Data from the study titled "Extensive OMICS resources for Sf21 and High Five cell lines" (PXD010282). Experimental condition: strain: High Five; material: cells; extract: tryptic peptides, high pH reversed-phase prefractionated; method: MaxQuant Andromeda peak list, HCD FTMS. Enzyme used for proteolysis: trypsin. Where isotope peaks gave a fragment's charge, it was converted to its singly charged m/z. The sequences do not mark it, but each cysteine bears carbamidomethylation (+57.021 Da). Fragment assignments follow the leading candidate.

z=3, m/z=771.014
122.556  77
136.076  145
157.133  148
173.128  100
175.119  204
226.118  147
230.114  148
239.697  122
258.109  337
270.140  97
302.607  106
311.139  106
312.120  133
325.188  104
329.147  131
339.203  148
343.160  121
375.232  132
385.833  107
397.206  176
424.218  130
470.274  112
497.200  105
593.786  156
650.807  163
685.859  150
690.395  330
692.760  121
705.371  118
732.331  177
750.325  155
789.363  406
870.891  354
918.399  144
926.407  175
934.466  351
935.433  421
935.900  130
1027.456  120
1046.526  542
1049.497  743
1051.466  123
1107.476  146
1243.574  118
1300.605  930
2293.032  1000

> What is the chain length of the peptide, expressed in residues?
20 residues.

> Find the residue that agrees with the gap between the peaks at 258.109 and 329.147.
A residue mass of 71.037, that of alanine (A), matches the observed gap of 71.038.

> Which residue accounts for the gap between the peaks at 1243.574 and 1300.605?
The residue mass of glycine (G) is 57.021, which matches the gap of 57.031.

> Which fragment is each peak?
- 175.119: y1 +R
- 375.232: y3 +TV
- 690.395: y6 +MAL
- 934.466: y8 +ED
- 1049.497: y9 +D
- 593.786: y10++ +H
- 1243.574: y11 +G
- 1300.605: y12 +G
- 650.807: y12++
- 732.331: y13++ +Y
- 789.363: y14++ +N
- 870.891: y15++ +Y
- 1027.456: y18++ +AIE
- 258.109: b2 +QE
- 329.147: b3 +A
- 926.407: y16-H2O++
- 311.139: b3-H2O
- 312.120: b3-NH3
- 424.218: b4-H2O
- 1107.476: b10-H2O
- 230.114: a2
- 136.076: imm. Y

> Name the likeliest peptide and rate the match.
{"QEAIEYNYGGHDEDMALTVR": "99%"}

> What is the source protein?
Ubiquitin carboxyl-terminal hydrolase 7 (LOC113492018, A0A7E5V9X9, Trichoplusia ni), residues 507 to 526.

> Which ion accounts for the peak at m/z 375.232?
The identity of the m/z 375.232 peak is y3: the last 3 residues (TVR), charge 1+.